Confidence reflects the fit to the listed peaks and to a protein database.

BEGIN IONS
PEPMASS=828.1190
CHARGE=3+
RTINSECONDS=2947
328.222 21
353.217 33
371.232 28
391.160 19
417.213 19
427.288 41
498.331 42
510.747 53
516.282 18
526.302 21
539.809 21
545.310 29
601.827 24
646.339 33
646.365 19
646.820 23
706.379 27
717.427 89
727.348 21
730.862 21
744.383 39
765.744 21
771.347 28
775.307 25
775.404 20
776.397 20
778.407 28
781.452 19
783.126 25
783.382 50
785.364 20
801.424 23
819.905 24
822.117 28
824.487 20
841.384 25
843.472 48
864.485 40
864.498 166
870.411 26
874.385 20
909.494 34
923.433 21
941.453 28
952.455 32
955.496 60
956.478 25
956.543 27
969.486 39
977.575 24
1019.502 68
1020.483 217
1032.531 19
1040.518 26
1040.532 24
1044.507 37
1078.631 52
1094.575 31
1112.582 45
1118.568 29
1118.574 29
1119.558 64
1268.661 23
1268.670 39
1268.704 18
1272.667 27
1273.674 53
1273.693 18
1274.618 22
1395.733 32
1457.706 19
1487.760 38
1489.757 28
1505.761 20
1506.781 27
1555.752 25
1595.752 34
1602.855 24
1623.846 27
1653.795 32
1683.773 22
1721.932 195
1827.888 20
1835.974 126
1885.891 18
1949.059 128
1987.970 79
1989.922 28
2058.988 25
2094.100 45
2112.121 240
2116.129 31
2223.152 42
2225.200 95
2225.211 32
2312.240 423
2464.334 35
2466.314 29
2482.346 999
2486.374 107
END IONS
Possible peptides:
* AVSIYLNPTKDAMTIFSKQNLK [confident, 99%]
Modified residues: none
Calculated monoisotopic mass: 2481.3301 Da
Share of listed intensity explained: 54%
Bond coverage: 14 of 21
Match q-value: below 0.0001
From protein: T9SS C-terminal target domain-containing protein (D1632_13610, A0A3M7L9H3)
Taxon: Chryseobacterium nematophagum
Order not shown by the fragments: A1-V2, P8-K10, S17-N20, L21-K22
Peak annotations: 2482.35 is p; 2312.24 is y_20; 2112.12 is y_18; 1721.93 is y_15; 864.50 is y_7; 1949.06 is y_17; 1835.97 is y_16; 2225.20 is y_19; 717.43 is y_6; 1273.67 is b_12; 1078.63 is y_9; 2094.10 is y_18-H2O; 2223.15 is b_20; 1487.76 is b_14-H2O; 909.49 is y_16-H2O^2+; 353.22 is b_4-H2O; 1395.73 is y_12; 371.23 is b_4; 822.12 is p-H2O^3+; 601.83 is b_11^2+; 977.58 is y_8; 801.42 is b_15-NH3^2+; 1505.76 is b_14; 516.28 is b_5-H2O
Further peaks fit a co-eluting peptide: TLIVAPQTAGC[Carbamidomethyl]VGVVPM[Oxidation]QC[Carbamidomethyl]LQVK (3+, m/z 829.11): 328.22 is b_3; 498.33 is b_5; 824.49 is b_8; 1019.50 is y_8; 1112.58 is b_11; 1118.57 is y_9; 1268.67 is b_13; 1987.97 is y_18

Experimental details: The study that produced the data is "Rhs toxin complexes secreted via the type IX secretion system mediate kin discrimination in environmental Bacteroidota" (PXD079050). Sampled organism(s): Chryseobacterium nematophagum. Overnight culture supernatants were filtered and proteins precipitated with TCA, then digested with trypsin by FASP. Peptides were run by nanoLC on a C18 Aurora column coupled to a timsTOF HT in DDA-PASEF mode. Experimental condition: material: culture supernatant (secreted proteins); genotype: wild type; time: overnight culture; extract: TCA precipitation. The proteins had been digested by trypsin. Spectra were acquired on timsTOF HT.